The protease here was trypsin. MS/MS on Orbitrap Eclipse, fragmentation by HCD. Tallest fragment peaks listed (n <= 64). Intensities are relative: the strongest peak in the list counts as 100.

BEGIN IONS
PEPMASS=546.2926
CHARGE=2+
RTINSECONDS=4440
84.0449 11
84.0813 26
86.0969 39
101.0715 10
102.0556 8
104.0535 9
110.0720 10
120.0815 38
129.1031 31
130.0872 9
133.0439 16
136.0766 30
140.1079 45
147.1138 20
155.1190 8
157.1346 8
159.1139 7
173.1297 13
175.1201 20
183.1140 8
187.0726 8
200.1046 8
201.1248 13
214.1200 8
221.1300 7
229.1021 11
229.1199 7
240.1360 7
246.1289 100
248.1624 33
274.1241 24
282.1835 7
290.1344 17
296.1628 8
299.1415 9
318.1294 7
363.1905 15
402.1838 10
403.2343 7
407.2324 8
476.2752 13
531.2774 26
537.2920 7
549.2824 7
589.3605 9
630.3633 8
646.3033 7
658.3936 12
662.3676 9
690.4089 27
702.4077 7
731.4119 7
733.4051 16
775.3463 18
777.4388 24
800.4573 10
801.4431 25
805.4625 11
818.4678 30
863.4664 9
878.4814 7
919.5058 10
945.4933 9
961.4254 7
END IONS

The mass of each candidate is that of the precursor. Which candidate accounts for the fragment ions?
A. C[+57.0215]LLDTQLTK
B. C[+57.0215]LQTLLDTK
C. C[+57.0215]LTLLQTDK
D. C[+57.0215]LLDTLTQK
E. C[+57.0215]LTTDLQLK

Choice B, C[+57.0215]LQTLLDTK. Series b and y, matched ions: 4 for A, 9 for B, 5 for C, 3 for D and 3 for E.

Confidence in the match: 99%
Identified fragments: a2 246.1289; immonium L/I 86.0969; y2 248.1624; y1-H2O 129.1031; y7 818.4678; y6 690.4089; immonium K-NH3 84.0813; y7-NH3 801.4431; b2 274.1241; y1 147.1138; a1 133.0439; y3 363.1905; y4 476.2752; immonium Q-NH3 84.0449; immonium Q 101.0715; b3 402.1838; y7-H2O 800.4573; y5 589.3605; y1-NH3 130.0872; prec-H2O++ 537.2920